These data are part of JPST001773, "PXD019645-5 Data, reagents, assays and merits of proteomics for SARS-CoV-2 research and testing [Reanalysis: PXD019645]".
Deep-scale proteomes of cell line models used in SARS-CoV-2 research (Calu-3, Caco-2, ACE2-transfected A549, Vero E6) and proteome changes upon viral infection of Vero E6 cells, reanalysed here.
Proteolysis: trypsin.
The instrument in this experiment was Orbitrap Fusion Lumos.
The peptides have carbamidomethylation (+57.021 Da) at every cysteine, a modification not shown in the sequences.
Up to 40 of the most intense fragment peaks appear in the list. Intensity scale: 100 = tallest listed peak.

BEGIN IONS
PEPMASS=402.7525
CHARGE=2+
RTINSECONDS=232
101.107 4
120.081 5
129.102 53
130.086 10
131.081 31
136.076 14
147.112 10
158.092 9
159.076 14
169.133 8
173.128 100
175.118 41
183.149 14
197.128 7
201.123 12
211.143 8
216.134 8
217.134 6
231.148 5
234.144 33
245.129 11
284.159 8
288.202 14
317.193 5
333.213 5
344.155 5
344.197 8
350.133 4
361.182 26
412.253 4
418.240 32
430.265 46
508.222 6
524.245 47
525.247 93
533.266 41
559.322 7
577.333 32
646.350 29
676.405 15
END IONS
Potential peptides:
* KVFPVSK (99%)
Theoretical neutral mass: 803.4905 Da
Precursor mass error: -0.1 ppm
Explained intensity: 31%
Bonds covered: 6 of 6
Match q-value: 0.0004
Measured neutral mass: 803.490 Da
Order taken from the database: none
Peak identities:
* 101.107 = a1
* 120.081 = immonium F
* 129.102 = y1-H2O
* 130.086 = y1-NH3
* 147.112 = y1
* 211.143 = b2-NH3
* 216.134 = y2-H2O
* 234.144 = y2
* 284.159 = internal PVS
* 333.213 = y3
* 344.197 = internal VFP
* 412.253 = y4-H2O
* 430.265 = y4
* 559.322 = y5-H2O
* 577.333 = y5
* 676.405 = y6